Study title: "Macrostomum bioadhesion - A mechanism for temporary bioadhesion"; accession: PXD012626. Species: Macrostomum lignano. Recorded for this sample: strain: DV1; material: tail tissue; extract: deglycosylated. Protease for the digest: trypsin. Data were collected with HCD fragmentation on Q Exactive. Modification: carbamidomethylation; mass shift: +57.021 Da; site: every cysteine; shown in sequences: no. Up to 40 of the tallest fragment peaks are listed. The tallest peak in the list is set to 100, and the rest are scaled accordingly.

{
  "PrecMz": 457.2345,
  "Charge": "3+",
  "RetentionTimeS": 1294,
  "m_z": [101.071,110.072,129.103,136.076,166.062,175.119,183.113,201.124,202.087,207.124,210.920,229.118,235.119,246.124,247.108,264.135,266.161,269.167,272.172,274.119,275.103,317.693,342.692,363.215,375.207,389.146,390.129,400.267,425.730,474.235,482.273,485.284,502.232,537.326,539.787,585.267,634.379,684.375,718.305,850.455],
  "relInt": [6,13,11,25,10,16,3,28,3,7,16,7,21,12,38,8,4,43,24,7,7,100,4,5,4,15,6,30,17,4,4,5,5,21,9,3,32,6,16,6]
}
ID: QYDITDPHKPR 99%
Calculated mass: 1368.6786 Da
Matched intensity: 81%
Bonds covered: 9 of 10
Neutral mass: 1368.682 Da
Stretches of unproven order: Q1-Y2
Fragment assignments: a1+ (101.071) | Imm-H (110.072) | Imm-Y (136.076) | y1+ (175.119) | internal DI-CO (201.124) | internal PH-CO (207.124) | internal DI (229.118) | internal PH (235.119) | a2+ (264.135) | internal HK (266.161) | y4++ (269.167) | y2+ (272.172) | b2-H2O+ (274.119) | b2-NH3+ (275.103) | y5++ (317.693) | internal PHK (363.215) | y6++ (375.207) | b3-H2O+ (389.146) | b3-NH3+ (390.129) | y3+ (400.267) | y7++ (425.730) | y8++ (482.273) | b4-H2O+ (502.232) | y4+ (537.326) | y9++ (539.787) | y5+ (634.379) | b6-H2O+ (718.305) | y7+ (850.455)